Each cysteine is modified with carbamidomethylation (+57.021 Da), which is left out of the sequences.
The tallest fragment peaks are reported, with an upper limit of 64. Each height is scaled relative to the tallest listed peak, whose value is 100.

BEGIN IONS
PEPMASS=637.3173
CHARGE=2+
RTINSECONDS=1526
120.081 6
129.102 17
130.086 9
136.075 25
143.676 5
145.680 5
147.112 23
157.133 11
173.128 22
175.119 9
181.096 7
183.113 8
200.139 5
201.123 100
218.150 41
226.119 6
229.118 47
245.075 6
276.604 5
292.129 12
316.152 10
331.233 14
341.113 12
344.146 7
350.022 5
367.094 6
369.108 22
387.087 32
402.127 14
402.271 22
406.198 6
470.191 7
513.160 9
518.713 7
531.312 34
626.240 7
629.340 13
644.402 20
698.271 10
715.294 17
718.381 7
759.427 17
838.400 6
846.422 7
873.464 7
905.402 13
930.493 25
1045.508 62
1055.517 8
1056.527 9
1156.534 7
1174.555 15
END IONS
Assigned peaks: y1-18 (129.102); y1-17 (130.086); y1 (147.112); y2-18 (200.139); a2 (201.123); y2 (218.150); b2 (229.118); int. ED (245.075); a3 (316.152); y3 (331.233); b3 (344.146); int. DGND (402.127); y4 (402.271); y5 (531.312); y6 (644.402); y7 (759.427); y8 (873.464); y9 (930.493); y10 (1045.508); y11-18 (1156.534); y11 (1174.555)
Rank 1: VEDGNDIEAIAK (0.99)
Formula: C53H88N14O22
Mass error: +0.2 ppm
Matched intensity: 61%
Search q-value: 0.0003

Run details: The protease used was trypsin. Mass spectrometer Q Exactive HF, fragmentation HCD.